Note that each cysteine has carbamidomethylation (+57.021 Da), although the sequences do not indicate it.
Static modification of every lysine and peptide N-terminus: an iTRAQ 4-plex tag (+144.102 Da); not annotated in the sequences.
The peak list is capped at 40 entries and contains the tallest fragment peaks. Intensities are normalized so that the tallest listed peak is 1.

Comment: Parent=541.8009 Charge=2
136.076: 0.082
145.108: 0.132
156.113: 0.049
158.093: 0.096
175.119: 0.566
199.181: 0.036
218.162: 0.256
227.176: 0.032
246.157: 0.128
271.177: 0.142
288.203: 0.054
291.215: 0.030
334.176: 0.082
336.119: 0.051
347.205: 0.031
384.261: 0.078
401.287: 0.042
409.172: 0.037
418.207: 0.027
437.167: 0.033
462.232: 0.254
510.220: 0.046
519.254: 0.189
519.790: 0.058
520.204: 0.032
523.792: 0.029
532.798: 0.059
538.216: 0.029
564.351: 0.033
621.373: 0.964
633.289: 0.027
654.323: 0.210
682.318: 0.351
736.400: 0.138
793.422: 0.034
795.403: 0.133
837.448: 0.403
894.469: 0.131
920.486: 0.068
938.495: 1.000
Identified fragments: {"175.119": "y1+", "288.203": "y2+", "401.287": "y3+", "564.351": "y4+", "621.373": "y5+", "736.400": "y6+", "837.448": "y7+", "246.157": "b1+", "347.205": "b2+", "462.232": "b3+", "519.254": "b4+", "682.318": "b5+", "795.403": "b6+", "158.093": "y1-NH3+", "271.177": "y2-NH3+", "384.261": "y3-NH3+", "218.162": "a1+", "654.323": "a5+", "532.798": "p-H2O++", "199.181": "internal-LL-CO", "227.176": "internal-LL", "334.176": "internal-GYL", "336.119": "internal-DGY", "437.167": "internal-TDGY", "136.076": "imm Y", "145.108": "tag ion"}
Shortlist:
#1 TTDGYLLR - almost certain, 99%
Formula: C45[13C]3H79N12[15N]O15
Precursor error: -1.6 ppm
Cleavages seen: 7 of 7
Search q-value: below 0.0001
Residues the ladder does not order: none

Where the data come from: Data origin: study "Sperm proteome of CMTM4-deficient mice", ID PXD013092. Material from Mus musculus was analysed. Sample details: material: sperm; itraq mix: Cmtm4 knockout and wild type. Proteolysis: trypsin. The mass spectrometer used for acquisition was Q Exactive.